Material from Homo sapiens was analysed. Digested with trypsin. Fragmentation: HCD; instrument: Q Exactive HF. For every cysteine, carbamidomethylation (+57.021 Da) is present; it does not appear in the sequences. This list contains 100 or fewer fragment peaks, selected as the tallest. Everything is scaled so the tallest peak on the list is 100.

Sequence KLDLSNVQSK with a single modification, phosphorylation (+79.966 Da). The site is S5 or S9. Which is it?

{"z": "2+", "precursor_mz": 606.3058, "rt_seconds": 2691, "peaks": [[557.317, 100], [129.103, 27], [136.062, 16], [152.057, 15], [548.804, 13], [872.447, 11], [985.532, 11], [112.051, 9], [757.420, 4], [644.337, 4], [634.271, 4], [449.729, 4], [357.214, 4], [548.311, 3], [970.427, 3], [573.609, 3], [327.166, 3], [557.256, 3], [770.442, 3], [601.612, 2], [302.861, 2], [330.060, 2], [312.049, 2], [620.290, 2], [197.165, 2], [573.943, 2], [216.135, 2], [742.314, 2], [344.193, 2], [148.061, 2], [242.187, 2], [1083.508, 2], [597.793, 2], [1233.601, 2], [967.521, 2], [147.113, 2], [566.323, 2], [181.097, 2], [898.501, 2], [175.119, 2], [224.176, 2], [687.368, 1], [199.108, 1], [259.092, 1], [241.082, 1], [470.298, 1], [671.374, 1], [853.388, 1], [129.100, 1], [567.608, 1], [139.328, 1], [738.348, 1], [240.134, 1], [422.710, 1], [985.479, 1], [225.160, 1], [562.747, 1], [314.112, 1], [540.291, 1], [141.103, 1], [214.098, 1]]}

The modification is on S9: KLDLSNVQS[Phospho]K. What is seen for b6+ at 671.374, b7+ at 770.442 and b8+ at 898.501 fits S9 and does not fit S5.

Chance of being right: 99%
Peaks accounted for:
- 129.103: y1-H2O+
- 147.113: y1+
- 216.135: y2-H3PO4+
- 224.176: b2-H2O+
- 225.160: b2-NH3+
- 242.187: b2+
- 314.112: y2+
- 344.193: y3-H3PO4+
- 357.214: b3+
- 470.298: b4+
- 557.317: p-H3PO4++
- 597.793: p-NH3++
- 644.337: y6-H3PO4+
- 671.374: b6+
- 742.314: y6+
- 757.420: y7-H3PO4+
- 770.442: b7+
- 872.447: y8-H3PO4+
- 898.501: b8+
- 967.521: b9-H3PO4+
- 970.427: y8+
- 985.532: y9-H3PO4+
- 1083.508: y9+